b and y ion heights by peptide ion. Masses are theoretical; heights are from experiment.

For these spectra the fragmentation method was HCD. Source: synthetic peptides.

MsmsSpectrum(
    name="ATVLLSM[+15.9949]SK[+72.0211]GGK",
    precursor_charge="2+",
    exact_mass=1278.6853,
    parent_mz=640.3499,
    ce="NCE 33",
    peak_list=[(147.113,473,"y1"),(173.092,220,"b2"),(204.134,110,"y2"),(261.156,219,"y3"),(272.160,121,"b3"),(385.245,192,"b4"),(461.272,123,"y4"),(548.304,128,"y5"),(554.308,200,"y10++"),(695.339,134,"y6"),(782.371,999,"y7"),(895.455,856,"y8"),(1008.539,446,"y9"),(1107.608,94,"y10")]
)

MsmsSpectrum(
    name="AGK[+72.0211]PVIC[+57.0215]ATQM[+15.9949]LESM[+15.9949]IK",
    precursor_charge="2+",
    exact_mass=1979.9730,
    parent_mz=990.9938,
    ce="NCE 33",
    peak_list=[(129.066,37,"b2"),(147.113,52,"y1"),(260.197,52,"y2"),(329.182,999,"b3"),(407.232,68,"y3"),(426.235,68,"b4"),(494.264,187,"y4"),(525.303,183,"b5"),(623.307,97,"y5"),(638.387,75,"b6"),(736.391,75,"y6"),(883.426,52,"y7"),(917.941,11,"b16++"),(1011.485,49,"y8"),(1112.533,108,"y9"),(1183.570,121,"y10")]
)

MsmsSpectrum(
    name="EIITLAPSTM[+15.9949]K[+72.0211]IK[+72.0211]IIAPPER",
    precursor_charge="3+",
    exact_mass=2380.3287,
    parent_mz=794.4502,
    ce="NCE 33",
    peak_list=[(175.119,192,"y1"),(243.134,209,"b2"),(249.637,18,"y4++"),(285.156,33,"y5++"),(401.214,49,"y3"),(498.267,634,"y4"),(569.304,336,"y5"),(682.388,413,"y6"),(738.440,91,"b7"),(778.939,16,"y12++"),(793.939,999,"b13++"),(795.472,241,"y7"),(995.588,886,"y8"),(1039.594,17,"b18++"),(1108.672,175,"y9"),(1308.789,172,"y10")]
)

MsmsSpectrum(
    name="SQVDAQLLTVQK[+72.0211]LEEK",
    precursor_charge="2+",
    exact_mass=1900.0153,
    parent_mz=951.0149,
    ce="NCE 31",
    peak_list=[(147.113,180,"y1"),(216.098,999,"b2"),(276.155,95,"y2"),(315.166,110,"b3"),(430.193,279,"b4"),(501.230,50,"b5"),(580.332,122,"y9++"),(629.289,105,"b6"),(718.398,414,"y5"),(742.373,159,"b7"),(846.457,195,"y6"),(907.499,89,"y15++"),(945.525,153,"y7"),(956.505,35,"b9"),(1046.573,118,"y8"),(1159.657,473,"y9"),(1272.741,326,"y10"),(1400.800,17,"y11"),(1586.864,73,"y13"),(1685.932,24,"y14")]
)

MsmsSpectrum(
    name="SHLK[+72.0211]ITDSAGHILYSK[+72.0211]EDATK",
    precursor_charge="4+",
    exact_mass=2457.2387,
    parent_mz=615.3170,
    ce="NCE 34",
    peak_list=[(147.113,251,"y1"),(180.104,23,"b4+++"),(225.098,444,"b2"),(248.160,159,"y2"),(269.653,122,"b4++"),(319.198,188,"y3"),(338.182,425,"b3"),(376.719,243,"b6++"),(425.711,30,"y7++"),(434.225,312,"y4"),(434.232,312,"b7++"),(507.243,30,"y8++"),(538.298,999,"b4"),(563.267,406,"y5"),(610.307,380,"b11++"),(651.382,290,"b5"),(666.849,251,"b12++"),(688.856,43,"y11++"),(717.367,94,"y12++"),(723.391,137,"b13++"),(752.430,39,"b6"),(752.886,26,"y13++"),(763.383,219,"y6"),(796.402,244,"y14++"),(804.923,55,"b14++"),(848.439,42,"b15++"),(850.415,361,"y7"),(853.915,186,"y15++"),(867.457,76,"b7"),(904.439,145,"y16++"),(1013.479,329,"y8"),(1082.548,111,"b10"),(1126.563,412,"y9"),(1239.647,184,"y10")]
)

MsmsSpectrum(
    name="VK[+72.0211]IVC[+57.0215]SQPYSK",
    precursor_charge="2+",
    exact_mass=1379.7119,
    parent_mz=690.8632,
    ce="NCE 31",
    peak_list=[(147.113,89,"y1"),(234.145,90,"y2"),(300.192,999,"b2"),(397.208,42,"y3"),(413.276,345,"b3"),(494.261,390,"y4"),(512.344,72,"b4"),(617.810,26,"b10++"),(622.320,17,"y5"),(709.352,165,"y6"),(869.382,45,"y7")]
)

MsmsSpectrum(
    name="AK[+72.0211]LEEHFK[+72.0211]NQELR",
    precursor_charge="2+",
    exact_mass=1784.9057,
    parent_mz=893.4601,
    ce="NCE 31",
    peak_list=[(175.119,499,"y1"),(272.160,999,"b2"),(288.203,415,"y2"),(385.245,310,"b3"),(417.246,93,"y3"),(514.287,104,"b4"),(545.304,136,"y4"),(572.299,384,"y8++"),(636.820,108,"y9++"),(643.330,110,"b5"),(659.347,167,"y5"),(701.341,68,"y10++"),(757.884,327,"y11++"),(780.389,211,"b6"),(857.942,100,"y12++"),(859.463,461,"y6"),(927.457,85,"b7"),(1006.532,498,"y7"),(1127.573,52,"b8"),(1143.591,392,"y8"),(1241.616,133,"b9"),(1272.633,299,"y9"),(1369.675,85,"b10"),(1401.676,261,"y10"),(1514.760,238,"y11")]
)

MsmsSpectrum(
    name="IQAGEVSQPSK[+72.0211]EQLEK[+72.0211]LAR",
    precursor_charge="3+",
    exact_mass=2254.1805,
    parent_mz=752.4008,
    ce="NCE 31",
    peak_list=[(175.119,927,"y1"),(242.150,982,"b2"),(246.156,879,"y2"),(280.182,52,"y4++"),(313.187,388,"b3"),(344.703,22,"y5++"),(359.240,589,"y3"),(370.208,61,"b4"),(401.245,103,"y6++"),(465.274,16,"y7++"),(499.251,471,"b5"),(559.356,735,"y4"),(598.320,290,"b6"),(599.309,168,"b11++"),(629.854,79,"y9++"),(685.352,241,"b7"),(688.399,999,"y5"),(721.896,742,"y11++"),(801.483,801,"y6"),(813.410,330,"b8"),(829.441,37,"y13++"),(910.463,47,"b9"),(929.541,879,"y7"),(948.981,26,"b16++"),(1005.523,54,"b17++"),(1058.584,847,"y8"),(1197.611,130,"b11"),(1258.700,231,"y9"),(1326.654,36,"b12"),(1345.732,296,"y10"),(1442.785,468,"y11"),(1454.712,5,"b13"),(1570.844,8,"y12"),(1657.875,24,"y13"),(1696.839,24,"b15")]
)